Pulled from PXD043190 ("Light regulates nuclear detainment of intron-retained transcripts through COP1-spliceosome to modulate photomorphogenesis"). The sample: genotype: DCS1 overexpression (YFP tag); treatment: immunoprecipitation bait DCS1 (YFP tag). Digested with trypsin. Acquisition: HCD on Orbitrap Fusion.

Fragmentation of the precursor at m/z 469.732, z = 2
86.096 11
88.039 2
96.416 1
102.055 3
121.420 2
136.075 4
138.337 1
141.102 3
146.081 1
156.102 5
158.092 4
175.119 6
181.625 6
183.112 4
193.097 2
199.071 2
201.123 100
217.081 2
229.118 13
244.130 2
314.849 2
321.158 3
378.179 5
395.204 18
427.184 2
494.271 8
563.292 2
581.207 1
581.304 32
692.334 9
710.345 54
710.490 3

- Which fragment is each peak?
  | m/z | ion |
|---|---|
| 86.096 | immonium L/I |
| 88.039 | a1+ |
| 102.055 | immonium E |
| 136.075 | immonium Y |
| 158.092 | y1-NH3+ |
| 175.119 | y1+ |
| 199.071 | int ES-H2O |
| 201.123 | a2+ |
| 217.081 | int ES |
| 229.118 | b2+ |
| 244.130 | int SVG |
| 321.158 | y2-NH3+ |
| 378.179 | y3-NH3+ |
| 395.204 | y3+ |
| 427.184 | b4-H2O+ |
| 494.271 | y4+ |
| 563.292 | y5-H2O+ |
| 581.304 | y5+ |
| 692.334 | y6-H2O+ |
| 710.345 | y6+ |

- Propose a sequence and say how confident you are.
  DIESVGYR - very strong

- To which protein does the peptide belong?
  Zeaxanthin epoxidase, chloroplastic (ZEP, Q9FGC7), residues 277 to 284 (shared; other genes: 3).